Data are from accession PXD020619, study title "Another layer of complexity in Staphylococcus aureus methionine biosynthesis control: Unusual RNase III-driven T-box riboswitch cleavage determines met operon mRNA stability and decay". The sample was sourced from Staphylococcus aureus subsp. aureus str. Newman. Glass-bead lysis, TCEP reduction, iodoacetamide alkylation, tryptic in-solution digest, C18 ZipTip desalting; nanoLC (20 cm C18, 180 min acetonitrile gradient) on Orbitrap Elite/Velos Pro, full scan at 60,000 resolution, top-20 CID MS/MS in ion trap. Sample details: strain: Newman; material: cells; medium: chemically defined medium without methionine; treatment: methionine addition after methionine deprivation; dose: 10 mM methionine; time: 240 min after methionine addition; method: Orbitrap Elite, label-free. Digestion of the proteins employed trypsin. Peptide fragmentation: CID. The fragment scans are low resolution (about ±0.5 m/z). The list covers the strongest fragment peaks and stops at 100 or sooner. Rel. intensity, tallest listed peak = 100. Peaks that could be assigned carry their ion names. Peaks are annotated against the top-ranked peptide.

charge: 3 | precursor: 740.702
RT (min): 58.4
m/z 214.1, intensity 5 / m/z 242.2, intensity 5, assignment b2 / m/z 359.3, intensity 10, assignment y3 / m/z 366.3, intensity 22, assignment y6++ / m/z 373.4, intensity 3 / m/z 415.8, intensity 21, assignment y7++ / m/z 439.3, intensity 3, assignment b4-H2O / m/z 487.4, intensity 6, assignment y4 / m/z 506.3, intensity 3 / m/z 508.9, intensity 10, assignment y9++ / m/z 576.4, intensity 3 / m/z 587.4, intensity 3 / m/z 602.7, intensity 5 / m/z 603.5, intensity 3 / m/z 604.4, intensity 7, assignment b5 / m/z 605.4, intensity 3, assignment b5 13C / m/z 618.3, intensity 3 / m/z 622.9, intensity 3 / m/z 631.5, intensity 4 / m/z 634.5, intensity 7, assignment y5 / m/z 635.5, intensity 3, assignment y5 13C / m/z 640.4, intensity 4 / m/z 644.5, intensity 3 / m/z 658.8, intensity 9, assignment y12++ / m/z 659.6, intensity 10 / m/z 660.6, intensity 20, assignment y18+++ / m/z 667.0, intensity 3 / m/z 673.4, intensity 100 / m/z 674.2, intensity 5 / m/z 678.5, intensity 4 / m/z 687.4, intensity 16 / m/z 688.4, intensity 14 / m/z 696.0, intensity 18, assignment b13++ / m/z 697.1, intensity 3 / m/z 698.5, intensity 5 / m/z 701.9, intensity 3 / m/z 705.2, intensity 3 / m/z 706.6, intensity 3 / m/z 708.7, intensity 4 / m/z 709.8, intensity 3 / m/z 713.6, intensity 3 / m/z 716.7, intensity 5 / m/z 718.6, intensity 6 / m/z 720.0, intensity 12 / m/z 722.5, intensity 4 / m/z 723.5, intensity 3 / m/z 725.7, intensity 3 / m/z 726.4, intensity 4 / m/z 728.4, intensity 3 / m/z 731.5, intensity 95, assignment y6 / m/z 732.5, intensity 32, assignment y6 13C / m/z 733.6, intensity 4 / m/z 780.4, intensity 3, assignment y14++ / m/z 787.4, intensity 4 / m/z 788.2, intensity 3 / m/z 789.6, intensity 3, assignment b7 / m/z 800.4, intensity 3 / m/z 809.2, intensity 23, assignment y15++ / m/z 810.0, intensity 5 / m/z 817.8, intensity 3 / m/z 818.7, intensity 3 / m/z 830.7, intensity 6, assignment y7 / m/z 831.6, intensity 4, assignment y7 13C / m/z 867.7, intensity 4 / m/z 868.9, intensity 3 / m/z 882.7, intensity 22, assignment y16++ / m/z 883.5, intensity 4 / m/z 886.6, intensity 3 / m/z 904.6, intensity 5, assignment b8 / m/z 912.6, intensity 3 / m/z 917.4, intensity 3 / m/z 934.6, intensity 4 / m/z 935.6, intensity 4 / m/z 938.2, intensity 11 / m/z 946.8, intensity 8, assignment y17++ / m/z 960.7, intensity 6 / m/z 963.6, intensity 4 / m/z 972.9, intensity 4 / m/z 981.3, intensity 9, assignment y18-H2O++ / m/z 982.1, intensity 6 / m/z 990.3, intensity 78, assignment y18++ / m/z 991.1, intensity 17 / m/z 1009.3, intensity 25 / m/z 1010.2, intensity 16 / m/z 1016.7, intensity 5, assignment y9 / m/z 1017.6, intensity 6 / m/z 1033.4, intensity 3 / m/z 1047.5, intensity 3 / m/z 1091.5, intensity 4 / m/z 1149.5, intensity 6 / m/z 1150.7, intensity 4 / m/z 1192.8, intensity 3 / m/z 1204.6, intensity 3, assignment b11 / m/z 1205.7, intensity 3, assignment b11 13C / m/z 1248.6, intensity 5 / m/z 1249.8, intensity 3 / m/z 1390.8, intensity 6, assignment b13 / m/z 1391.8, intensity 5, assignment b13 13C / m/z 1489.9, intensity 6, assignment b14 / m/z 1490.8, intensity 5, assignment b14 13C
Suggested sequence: [Carbamidomethyl]-ALSQFGKDGNEGEVPFKPSR (0.35)
Observed mass: 2219.084 Da